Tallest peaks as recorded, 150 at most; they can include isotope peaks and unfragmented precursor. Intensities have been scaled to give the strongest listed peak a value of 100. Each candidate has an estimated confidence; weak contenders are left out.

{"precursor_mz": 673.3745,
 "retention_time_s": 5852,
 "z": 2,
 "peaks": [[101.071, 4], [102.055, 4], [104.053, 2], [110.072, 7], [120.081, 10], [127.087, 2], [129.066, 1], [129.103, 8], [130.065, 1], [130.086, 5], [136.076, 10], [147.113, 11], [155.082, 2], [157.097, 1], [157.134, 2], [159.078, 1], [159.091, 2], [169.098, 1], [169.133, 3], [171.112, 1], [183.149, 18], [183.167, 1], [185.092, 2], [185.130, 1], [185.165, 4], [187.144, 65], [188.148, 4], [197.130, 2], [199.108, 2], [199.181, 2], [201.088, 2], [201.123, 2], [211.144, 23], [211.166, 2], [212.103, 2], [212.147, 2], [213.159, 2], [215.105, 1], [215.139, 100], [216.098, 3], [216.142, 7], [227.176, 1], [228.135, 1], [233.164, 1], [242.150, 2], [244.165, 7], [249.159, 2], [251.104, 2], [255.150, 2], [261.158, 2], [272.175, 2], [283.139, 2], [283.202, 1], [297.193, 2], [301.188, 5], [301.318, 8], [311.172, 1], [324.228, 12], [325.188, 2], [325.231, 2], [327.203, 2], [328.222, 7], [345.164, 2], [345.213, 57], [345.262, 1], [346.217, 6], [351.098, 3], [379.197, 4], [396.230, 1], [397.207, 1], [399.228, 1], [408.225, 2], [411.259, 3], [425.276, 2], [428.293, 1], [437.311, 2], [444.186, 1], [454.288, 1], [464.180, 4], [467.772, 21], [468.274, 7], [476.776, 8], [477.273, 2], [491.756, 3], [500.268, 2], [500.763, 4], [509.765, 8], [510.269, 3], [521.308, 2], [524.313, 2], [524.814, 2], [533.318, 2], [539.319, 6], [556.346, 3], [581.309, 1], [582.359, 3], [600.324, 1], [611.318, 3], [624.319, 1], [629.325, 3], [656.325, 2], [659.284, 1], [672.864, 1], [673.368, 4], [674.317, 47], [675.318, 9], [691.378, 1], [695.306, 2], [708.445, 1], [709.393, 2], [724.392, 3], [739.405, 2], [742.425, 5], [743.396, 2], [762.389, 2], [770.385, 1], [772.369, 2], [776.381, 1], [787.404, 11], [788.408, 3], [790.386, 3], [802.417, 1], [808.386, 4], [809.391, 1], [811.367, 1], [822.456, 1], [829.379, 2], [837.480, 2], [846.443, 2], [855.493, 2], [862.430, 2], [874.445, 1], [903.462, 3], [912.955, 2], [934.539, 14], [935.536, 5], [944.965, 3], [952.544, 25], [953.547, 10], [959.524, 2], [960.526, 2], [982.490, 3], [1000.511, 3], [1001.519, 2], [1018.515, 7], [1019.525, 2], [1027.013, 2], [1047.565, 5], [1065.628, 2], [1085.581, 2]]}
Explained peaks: y1 147.113; y2 244.165; y3 345.213; y6 695.306; y7 808.386; y9 1018.515; y9++ 509.765; b2 215.139; b3 328.222; b4 425.276; y1-H2O 129.103; y1-NH3 130.086; y3-H2O 327.203; y8-H2O 903.462; y9-H2O 1000.511; y9-H2O++ 500.763; b2-H2O 197.130; a2 187.144; int TP-CO 171.112; int IP-CO 183.149; int TP 199.108; int II-CO 199.181; int IS 201.123; int IP 211.144; int SQ 216.098; int II 227.176; int IIP 324.228; int SQC(+31.99) 351.098; int PLIS 411.259; int IIPL 437.311; int ISQC(+31.99) 464.180; int PLISQ 539.319; int PLISQC(+31.99) 674.317; Imm-Q 101.071; a2 isotope 188.148; int IP isotope 212.147; b2 isotope 216.142; int IIP isotope 325.231; y3 isotope 346.217; y9++ isotope 510.269; int PLISQC(+31.99) isotope 675.318; y7 isotope 809.391; y9-H2O isotope 1001.519; y9 isotope 1019.525
Peptide candidates:
* TIIPLISQC(+31.99)TPK | highly likely
Modifications: dioxidation on C9; Formula: C59H104N14O19S; Theoretical neutral mass: 1344.7323 Da; Error: +1.6 ppm; Bond coverage: 8 of 11; Species: Mus musculus; Residues the ladder does not order: T1-I2, S7-C9

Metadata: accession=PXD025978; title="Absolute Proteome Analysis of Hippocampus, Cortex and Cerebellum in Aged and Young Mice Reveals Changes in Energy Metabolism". The biological source of the sample is Mus musculus. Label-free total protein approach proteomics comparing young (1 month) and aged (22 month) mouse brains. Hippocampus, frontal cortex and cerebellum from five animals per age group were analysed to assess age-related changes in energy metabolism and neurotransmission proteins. The sample: strain: C57BL/10J; extract: SDS lysate, MED FASP LysC and trypsin digest. The protease here was trypsin. Which instrument and fragmentation? Q Exactive HF and HCD.